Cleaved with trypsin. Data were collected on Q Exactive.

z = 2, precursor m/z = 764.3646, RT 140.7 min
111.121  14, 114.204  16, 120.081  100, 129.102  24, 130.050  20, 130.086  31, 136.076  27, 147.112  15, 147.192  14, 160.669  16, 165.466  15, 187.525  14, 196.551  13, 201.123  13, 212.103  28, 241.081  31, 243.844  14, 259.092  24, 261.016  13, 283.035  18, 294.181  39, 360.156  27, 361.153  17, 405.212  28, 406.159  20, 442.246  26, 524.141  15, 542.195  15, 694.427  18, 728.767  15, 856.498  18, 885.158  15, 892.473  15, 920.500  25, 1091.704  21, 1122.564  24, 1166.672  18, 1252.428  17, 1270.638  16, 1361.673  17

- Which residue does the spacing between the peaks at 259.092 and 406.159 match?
  Measured gap 147.067 versus residue mass 147.068: a match to phenylalanine (F).

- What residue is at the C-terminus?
  Lysine, symbol K.

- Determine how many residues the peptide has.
  It has 12 residues.

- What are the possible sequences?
  (ac)-SEFTEDQILEFK
Conf.: 0.99
Alternative assignments: none in contention

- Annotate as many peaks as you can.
  120.081,imm(F)
294.181,y2
130.086,y1-17
241.081,b2-18
405.212,y3-18
129.102,y1-18
259.092,b2
1122.564,y9
130.050,b1
406.159,b3
147.112,y1
892.473,y7

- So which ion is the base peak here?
  That's imm(F) at m/z 120.081, in other words the immonium ion of phenylalanine.